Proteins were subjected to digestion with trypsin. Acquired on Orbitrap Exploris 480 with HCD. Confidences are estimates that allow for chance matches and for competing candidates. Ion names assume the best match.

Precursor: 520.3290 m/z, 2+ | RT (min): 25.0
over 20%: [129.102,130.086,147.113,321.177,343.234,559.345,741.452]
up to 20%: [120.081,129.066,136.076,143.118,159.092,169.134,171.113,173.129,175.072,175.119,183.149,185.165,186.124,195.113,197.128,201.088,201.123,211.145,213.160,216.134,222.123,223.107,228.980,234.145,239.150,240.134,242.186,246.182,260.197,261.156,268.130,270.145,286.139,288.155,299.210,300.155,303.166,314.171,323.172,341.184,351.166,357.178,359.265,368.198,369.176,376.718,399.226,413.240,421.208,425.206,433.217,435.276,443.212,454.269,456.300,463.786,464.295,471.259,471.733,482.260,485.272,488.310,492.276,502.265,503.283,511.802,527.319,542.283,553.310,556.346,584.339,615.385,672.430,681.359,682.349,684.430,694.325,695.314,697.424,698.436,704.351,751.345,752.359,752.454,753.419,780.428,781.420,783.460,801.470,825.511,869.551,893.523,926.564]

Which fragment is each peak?
m/z 147.11: y1 +K
m/z 246.18: y2 +V
m/z 343.23: y3 +P
m/z 684.43: y6 +EVI
m/z 741.45: y7 +G
m/z 869.55: y8 +K
m/z 435.28: y8(2+)
m/z 926.56: y9 +G
m/z 463.79: y9(2+)
m/z 171.11: b2 +IG
m/z 299.21: b3 +K
m/z 485.27: b5 +GE
m/z 584.34: b6 +V
m/z 697.42: b7 +I
m/z 129.10: y1-H2O
m/z 130.09: y1-NH3
m/z 143.12: a2
m/z 556.35: a6
m/z 268.13: internal GEV-H2O
m/z 286.14: internal GEV
m/z 399.23: internal GEVI

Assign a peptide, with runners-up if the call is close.
IGKGEVIPVK
Chance of being right: 0.99